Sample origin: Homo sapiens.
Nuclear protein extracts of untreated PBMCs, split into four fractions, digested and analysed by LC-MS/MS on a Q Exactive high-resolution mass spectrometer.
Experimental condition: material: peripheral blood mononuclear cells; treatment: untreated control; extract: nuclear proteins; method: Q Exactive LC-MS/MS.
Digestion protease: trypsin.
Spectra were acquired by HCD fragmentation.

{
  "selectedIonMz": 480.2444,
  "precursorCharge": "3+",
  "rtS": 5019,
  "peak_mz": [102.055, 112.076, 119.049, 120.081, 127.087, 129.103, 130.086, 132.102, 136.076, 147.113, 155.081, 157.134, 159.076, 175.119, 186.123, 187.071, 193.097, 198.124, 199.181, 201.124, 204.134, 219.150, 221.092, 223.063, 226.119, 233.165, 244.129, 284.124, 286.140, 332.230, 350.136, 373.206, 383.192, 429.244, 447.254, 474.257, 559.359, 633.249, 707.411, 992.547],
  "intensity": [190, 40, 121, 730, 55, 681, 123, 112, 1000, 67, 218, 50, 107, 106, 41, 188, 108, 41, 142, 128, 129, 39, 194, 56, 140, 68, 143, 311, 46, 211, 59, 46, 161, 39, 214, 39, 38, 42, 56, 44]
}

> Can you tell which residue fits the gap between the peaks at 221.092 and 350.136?
Peak-to-peak difference 129.044; matches glutamate (E), residue mass 129.043.

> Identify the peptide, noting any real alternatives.
YGEPGEVFIN[+0.9840]KGK
Posterior probability: 99%
Also possible: -

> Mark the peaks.
- 147.113: y1
- 204.134: y2
- 332.230: y3
- 447.254: y4
- 707.411: y6
- 992.547: y9
- 221.092: b2
- 350.136: b3
- 633.249: b6
- 129.103: y1-18
- 130.086: y1-17
- 186.123: y2-18
- 429.244: y4-18
- 193.097: a2
- 127.087: internal PG-28
- 155.081: internal PG
- 159.076: internal GE-28
- 187.071: internal GE
- 244.129: internal N[+0.9840]K
- 284.124: internal GEP
- 286.140: internal GEV
- 383.192: internal PGEV
- 102.055: Imm-E
- 120.081: Imm-F
- 136.076: Imm-Y

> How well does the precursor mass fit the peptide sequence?
We calculate m/z 480.2453, so the error is -1.8 ppm.

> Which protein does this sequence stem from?
Splicing factor, proline- and glutamine-rich (SFPQ, P23246), residues 320 to 332.